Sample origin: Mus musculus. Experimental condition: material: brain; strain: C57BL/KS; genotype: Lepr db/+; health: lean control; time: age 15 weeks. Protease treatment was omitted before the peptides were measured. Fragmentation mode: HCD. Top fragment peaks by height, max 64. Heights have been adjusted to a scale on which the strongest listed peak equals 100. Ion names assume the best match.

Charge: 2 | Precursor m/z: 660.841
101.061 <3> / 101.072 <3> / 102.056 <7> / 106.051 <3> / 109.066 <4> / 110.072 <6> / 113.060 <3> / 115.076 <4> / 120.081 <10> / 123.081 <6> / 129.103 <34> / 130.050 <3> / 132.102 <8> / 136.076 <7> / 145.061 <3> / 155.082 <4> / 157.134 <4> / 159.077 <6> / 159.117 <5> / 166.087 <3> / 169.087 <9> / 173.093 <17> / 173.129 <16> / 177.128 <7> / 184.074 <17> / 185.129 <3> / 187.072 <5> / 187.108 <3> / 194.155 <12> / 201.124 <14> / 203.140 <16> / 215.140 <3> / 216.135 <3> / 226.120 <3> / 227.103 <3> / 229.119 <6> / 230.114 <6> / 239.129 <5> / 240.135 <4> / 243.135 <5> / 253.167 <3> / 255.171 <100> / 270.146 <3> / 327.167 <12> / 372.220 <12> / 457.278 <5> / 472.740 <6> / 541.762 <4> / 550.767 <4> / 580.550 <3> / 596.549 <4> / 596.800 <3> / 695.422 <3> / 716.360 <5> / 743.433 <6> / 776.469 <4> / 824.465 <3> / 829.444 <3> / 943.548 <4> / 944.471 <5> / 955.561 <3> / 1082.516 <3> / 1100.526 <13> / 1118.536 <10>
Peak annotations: 203.140 (y2 +LA), 159.077 (b2 +AS), 457.278 (b5 +KGL), 716.360 (b8 +GSD), 829.444 (b9 +L), 944.471 (b10 +D), 472.740 (b10++), 1118.536 (b12 +SS), 185.129 (y2-H2O), 270.146 (b3-NH3), 327.167 (b4-NH3), 1100.526 (b12-H2O), 550.767 (b12-H2O++)
Peptide: ASKGLGSDLDSSLA
Match confidence: 0.90
Close rivals: nothing close
Elemental formula: C54H93N15O23
Theoretical neutral mass: 1319.6569 Da
Intensity explained: 18%
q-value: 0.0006
Source protein: Clathrin coat assembly protein AP180 (Snap91, Q61548)
Position in protein: 747-760